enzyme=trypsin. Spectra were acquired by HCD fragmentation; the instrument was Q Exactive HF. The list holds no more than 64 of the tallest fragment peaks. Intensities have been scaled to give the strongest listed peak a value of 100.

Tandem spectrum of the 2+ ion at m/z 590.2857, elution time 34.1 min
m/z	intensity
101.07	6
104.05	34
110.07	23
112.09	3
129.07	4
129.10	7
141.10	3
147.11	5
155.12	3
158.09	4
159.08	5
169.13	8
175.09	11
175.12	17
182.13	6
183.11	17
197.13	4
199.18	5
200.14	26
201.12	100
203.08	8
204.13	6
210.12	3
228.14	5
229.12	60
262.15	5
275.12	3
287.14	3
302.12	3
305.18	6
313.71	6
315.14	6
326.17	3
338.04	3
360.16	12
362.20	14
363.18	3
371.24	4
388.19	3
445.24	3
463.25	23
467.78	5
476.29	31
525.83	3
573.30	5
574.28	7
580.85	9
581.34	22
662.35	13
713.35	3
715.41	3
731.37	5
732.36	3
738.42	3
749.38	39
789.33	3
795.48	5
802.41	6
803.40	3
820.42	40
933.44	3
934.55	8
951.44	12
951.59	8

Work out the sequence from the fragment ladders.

The neutral mass is 1178.557 Da for the 2+ precursor at m/z 590.2857.

y series, read from the C-terminus, starting from water plus a proton (19.018):
y1 147.11: +128.09 = K
y2 204.13: +57.02 = G
y3 305.18: +101.05 = T
y4 362.20: +57.02 = G
y5 463.25: +101.05 = T
y7 662.35: +199.10 = a gap that may be A + Q (this step gives no order)
y8 749.38: +87.03 = S
y9 820.42: +71.04 = A
Remainder from the last y ion to MH+: 359.14 = an unresolved gap

Stepping through the b ions from the N-terminus, beginning from a proton (1.007):
b2 229.12: +228.11 = a gap that may be D + L/I, or E + V, or M + P (this step gives no order)
b3 360.16: +131.04 = M

So far the sequence reads [gap 228.11]MAS[gap 199.10]TGTGK, with masses in place of the unread parts.

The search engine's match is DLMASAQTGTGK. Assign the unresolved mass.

228.11 Da is DL, whose residues add up to 228.111.
199.10 Da is AQ, whose residues add up to 199.096.
Calculated mass 1178.560 Da; observed 1178.557 Da.

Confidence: very high
Matched peaks: {"201.12": "a2", "229.12": "b2", "820.42": "y9", "749.38": "y8", "104.05": "immonium M", "463.25": "y5", "362.20": "y4", "662.35": "y7", "360.16": "b3", "175.09": "internal MA-28", "203.08": "internal MA", "129.10": "y1-18", "574.28": "y6-17", "101.07": "immonium Q", "204.13": "y2", "305.18": "y3", "802.41": "y9-18", "159.08": "internal AS", "147.11": "y1", "731.37": "y8-18", "445.24": "y5-18", "732.36": "y8-17", "933.44": "y10-18"}